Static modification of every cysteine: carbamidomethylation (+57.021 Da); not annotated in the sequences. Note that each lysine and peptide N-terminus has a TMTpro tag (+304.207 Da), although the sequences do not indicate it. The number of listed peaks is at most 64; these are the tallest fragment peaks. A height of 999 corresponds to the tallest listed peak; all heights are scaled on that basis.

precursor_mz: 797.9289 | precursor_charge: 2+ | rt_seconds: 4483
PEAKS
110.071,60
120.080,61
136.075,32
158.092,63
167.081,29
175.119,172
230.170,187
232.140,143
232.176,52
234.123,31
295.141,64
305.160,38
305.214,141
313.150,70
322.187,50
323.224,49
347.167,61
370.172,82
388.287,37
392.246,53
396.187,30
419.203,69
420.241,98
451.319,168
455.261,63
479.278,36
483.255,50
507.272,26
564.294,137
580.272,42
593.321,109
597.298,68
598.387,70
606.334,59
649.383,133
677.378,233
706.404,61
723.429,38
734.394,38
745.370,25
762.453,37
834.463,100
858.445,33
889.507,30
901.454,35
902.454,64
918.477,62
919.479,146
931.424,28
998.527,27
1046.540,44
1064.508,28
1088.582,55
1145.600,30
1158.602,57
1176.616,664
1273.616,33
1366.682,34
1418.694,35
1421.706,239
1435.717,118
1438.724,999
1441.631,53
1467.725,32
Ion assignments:
- 175.12: y1 +R
- 322.19: y2 +F
- 606.33: y5 +GLN
- 734.39: y6 +Q
- 918.48: y8 +PS
- 1088.58: y10 +GL
- 420.24: b1 +D
- 507.27: b2 +S
- 564.29: b3 +G
- 677.38: b4 +L
- 1046.54: b8
- 158.09: y1-NH3
- 305.16: y2-NH3
- 419.20: y3-NH3
- 901.45: y8-NH3
- 392.25: a1
- 479.28: a2
- 649.38: a4
- 295.14: internal PSQ-H2O
- 313.15: internal PSQ
- 370.17: internal PSQG
- 483.26: internal PSQGL
- 597.30: internal PSQGLN
- 120.08: imm F
- 305.21: cleaved tag
Interpretation: DSGLPSQGLNFR (99%)
Mods: only the fixed ones | Formula: C63[13C]7H112N18[15N]2O22 | Error: -0.2 ppm | Share of listed intensity explained: 32% | Backbone bonds with an ion: 9 of 11 | From protein: Disks large homolog 1 (Dlg1, Q811D0) | Taxon: Mus musculus

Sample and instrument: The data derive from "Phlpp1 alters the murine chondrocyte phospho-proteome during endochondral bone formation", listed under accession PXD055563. Sampled organism(s): Mus musculus. Protease: trypsin. The instrument in this experiment was Orbitrap Fusion Lumos.